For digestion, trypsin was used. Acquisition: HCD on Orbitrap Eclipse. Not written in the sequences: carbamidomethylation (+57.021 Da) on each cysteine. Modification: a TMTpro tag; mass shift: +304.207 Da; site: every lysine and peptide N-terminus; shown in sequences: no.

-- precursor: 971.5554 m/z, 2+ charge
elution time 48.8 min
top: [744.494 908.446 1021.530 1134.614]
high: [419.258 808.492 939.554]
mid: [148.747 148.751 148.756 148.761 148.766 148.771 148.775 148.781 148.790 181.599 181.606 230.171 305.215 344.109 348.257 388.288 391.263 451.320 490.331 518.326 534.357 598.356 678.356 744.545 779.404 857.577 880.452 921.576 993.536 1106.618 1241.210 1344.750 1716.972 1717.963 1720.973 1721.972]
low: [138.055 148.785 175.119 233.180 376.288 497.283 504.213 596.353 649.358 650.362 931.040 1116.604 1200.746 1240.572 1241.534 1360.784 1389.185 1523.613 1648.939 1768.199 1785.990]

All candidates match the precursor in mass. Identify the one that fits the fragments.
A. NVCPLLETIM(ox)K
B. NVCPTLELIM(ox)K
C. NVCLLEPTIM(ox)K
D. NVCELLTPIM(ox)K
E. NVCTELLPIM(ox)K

Answer: E

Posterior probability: 99%
Fragment assignments: 451.320 (y1), 598.356 (y2), 808.492 (y4), 921.576 (y5), 419.258 (b1), 518.326 (b2), 678.356 (b3), 779.404 (b4), 908.446 (b5), 1021.530 (b6), 1134.614 (b7), 1344.750 (b9), 534.357 (y2-64), 744.494 (y4-64), 857.577 (y5-64), 1200.746 (y8-64), 1360.784 (y9-64), 1116.604 (b7-18), 391.263 (a1), 490.331 (a2), 650.362 (a3), 880.452 (a5), 993.536 (a6), 1106.618 (a7), 939.554 (p-64^2+), 504.213 (internal-CTEL), 305.215 (cleaved tag)